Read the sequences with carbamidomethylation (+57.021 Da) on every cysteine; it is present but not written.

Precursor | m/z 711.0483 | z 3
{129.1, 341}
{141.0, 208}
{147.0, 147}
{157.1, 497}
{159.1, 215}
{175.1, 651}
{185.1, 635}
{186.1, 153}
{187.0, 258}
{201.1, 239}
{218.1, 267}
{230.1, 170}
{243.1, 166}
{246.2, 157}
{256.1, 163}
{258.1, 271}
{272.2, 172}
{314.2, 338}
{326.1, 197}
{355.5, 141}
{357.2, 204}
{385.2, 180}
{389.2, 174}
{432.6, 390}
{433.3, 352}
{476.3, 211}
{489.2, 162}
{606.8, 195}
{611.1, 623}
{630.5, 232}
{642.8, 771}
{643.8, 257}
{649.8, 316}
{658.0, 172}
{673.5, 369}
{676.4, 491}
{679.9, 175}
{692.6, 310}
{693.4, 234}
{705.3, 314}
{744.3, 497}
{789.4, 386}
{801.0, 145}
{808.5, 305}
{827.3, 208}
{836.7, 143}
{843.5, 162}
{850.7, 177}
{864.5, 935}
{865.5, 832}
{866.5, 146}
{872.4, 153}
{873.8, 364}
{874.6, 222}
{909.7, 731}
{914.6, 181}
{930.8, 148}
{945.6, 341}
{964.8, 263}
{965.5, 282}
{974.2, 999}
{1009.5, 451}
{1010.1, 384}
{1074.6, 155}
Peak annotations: 147.0 (y1 +K), 218.1 (y2 +A), 476.3 (y4 +EE), 676.4 (y6 +TV), 789.4 (y7 +I), 945.6 (y9 +GV), 1074.6 (y10 +E), 630.5 (y12(2+) +GK), 679.9 (y13(2+) +V), 744.3 (y14(2+) +K), 808.5 (y15(2+) +E), 873.8 (y16(2+) +M), 909.7 (y17(2+) +A), 606.8 (y17(3+)), 974.2 (y18(2+) +E), 649.8 (y18(3+)), 1009.5 (y19(2+) +A), 673.5 (y19(3+)), 185.1 (b2 +IA), 314.2 (b3 +E), 385.2 (b4 +A), 872.4 (b8), 129.1 (y1-H2O), 201.1 (y2-NH3), 157.1 (a2), 705.3 (precursor-H2O(3+))
Candidates:
#1 IAEAMEKVGKEGVITVEEAK (99%)
PTMs: none; Molecular formula: C92H159N23O32S; Precursor error: -0.5 ppm; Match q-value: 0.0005; Neutral mass: 2130.123 Da

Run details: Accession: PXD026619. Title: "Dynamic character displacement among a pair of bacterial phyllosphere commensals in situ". The study's record names Rhizobium sp. Leaf68 and Sphingomonas sp. Leaf257. Two leaf commensal bacteria, Sphingomonas Leaf257 and Rhizobium Leaf68, were recovered from Arabidopsis phyllosphere after mono- or co-colonization and their proteomes compared. Growth on agar served as a reference to in planta conditions. The aim was to test whether co-occurrence shifts proteome allocation. Protease for the digest: trypsin. These are HCD spectra acquired on Orbitrap Fusion. Fragment masses are of low resolution, good to about 0.5 m/z.